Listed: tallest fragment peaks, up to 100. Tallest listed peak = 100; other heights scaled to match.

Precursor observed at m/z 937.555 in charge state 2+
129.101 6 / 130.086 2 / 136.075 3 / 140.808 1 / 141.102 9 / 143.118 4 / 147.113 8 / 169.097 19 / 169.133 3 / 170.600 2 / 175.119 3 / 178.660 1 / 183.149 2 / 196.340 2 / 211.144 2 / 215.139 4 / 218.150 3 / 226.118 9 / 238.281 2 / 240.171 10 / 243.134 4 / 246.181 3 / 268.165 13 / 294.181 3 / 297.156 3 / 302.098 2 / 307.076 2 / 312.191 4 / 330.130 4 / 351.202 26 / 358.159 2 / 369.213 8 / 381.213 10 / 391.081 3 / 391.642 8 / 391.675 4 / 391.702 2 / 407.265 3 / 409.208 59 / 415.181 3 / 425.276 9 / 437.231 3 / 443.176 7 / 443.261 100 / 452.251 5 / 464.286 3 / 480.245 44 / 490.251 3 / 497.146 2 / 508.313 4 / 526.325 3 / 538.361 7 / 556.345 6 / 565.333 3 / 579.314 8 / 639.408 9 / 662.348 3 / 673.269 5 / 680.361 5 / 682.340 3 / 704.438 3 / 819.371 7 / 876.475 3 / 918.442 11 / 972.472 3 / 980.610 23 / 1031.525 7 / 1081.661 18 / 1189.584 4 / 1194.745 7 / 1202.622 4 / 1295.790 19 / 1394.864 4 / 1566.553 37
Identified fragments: y(1) +K at 147.113, y(2) +A at 218.150, y(4) +PQ at 443.261, y(5) +I at 556.345, y(9) at 980.610, y(10) +T at 1081.661, y(11) +I at 1194.745, y(12) +T at 1295.790, y(13) +V at 1394.864, b(4) at 409.208, b(5) +A at 480.245, b(6) +V at 579.314, b(7) +T at 680.361, y(1)-H2O at 129.101, y(1)-NH3 at 130.086, b(7)-H2O at 662.348, b(9)-H2O at 876.475, a(4) at 381.213, a(5) at 452.251, internal PA-CO at 141.102, internal PA at 169.097, internal LP-CO at 183.149, internal LP at 211.144, internal TI at 215.139, internal PQ at 226.118, internal PAV at 268.165, internal ITP-H2O at 294.181, internal PQA at 297.156, internal ITP at 312.191, internal SLPA at 369.213, internal ITPI at 425.276, internal PITLI at 538.361
Peptide call: (-17.03)-QSLPAVTITPITLIPQAK (fairly high)
Elemental formula: C87H148N20O25
Calculated monoisotopic mass: 1873.0925 Da
Matched intensity: 66%
Backbone bonds with an ion: 10 of 17
Stretches of unproven order: Q1-P4, P10-L13, P15-Q16

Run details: organism=Schistosoma mansoni. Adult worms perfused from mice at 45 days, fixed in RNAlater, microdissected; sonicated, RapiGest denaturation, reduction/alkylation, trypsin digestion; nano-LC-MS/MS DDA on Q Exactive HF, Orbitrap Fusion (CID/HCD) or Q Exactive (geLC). The proteins underwent trypsin digestion.